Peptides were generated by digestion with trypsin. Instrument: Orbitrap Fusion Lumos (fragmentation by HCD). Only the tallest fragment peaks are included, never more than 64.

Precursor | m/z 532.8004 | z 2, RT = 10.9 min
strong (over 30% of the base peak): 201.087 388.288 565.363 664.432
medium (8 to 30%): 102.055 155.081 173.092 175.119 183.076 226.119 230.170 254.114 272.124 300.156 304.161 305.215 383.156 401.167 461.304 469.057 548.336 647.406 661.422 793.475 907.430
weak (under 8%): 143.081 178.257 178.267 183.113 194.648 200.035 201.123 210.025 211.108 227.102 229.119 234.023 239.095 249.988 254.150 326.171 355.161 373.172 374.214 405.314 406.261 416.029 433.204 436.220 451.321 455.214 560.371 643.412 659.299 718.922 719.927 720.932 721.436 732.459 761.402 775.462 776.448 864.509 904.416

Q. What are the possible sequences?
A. EAAEVK(tmtpro)N
Est. probability: 0.90

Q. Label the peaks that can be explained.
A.
| m/z | ion |
|---|---|
| 565.363 | y2 |
| 201.087 | b2 |
| 664.432 | y3 |
| 173.092 | a2 |
| 305.215 | intact tag |
| 548.336 | y2-NH3 |
| 272.124 | b3 |
| 254.114 | b3-H2O |
| 383.156 | b4-H2O |
| 102.055 | a1 |
| 183.076 | b2-H2O |
| 401.167 | b4 |
| 793.475 | y4 |
| 661.422 | int. EVK(tmtpro) |
| 647.406 | y3-NH3 |
| 300.156 | int. AEV |
| 732.459 | int. AEVK(tmtpro) |
| 864.509 | y5 |
| 201.123 | int. EV-CO |
| 643.412 | int. EVK(tmtpro)-H2O |
| 143.081 | int. AA |
| 229.119 | int. EV |
| 776.448 | y4-NH3 |
| 775.462 | y4-H2O |
| 373.172 | a4 |
| 211.108 | int. EV-H2O |